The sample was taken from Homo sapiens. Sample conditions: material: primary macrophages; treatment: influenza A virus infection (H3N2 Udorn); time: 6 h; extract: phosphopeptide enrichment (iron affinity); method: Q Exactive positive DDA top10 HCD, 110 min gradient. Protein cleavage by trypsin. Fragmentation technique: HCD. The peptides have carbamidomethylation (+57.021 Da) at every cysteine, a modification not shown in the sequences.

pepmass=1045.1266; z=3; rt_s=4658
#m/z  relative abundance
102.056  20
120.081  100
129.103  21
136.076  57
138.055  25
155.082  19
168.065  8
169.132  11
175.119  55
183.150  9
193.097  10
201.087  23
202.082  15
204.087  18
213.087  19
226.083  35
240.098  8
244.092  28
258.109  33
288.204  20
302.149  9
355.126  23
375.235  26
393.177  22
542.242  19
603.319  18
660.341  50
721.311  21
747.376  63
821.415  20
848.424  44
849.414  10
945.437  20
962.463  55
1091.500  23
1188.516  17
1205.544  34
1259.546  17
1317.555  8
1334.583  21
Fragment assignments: immonium E at 102.06, immonium F at 120.08, immonium Y at 136.08, y1 at 175.12, b2 at 201.09, internal SN at 202.08, internal NE-18 at 226.08, b3-18 at 240.10, internal NE at 244.09, b3 at 258.11, y2 at 288.20, y3 at 375.24, y5 at 603.32, y6 at 660.34, b7 at 721.31, y7 at 747.38, y8 at 848.42, y9-17 at 945.44, y9 at 962.46, y10 at 1091.50, y11-17 at 1188.52, y11 at 1205.54, y12-17 at 1317.56, y12 at 1334.58
Match: AEGYSNVGFQNEENFLENENTSGNNSIR
Probability: 0.99
PTMs: none | Calculated mass: 3132.3657 Da | Mass error: -2.5 ppm | Intensity explained: 75% | Cleavages seen: 14 of 27 | Neutral mass: 3132.358 Da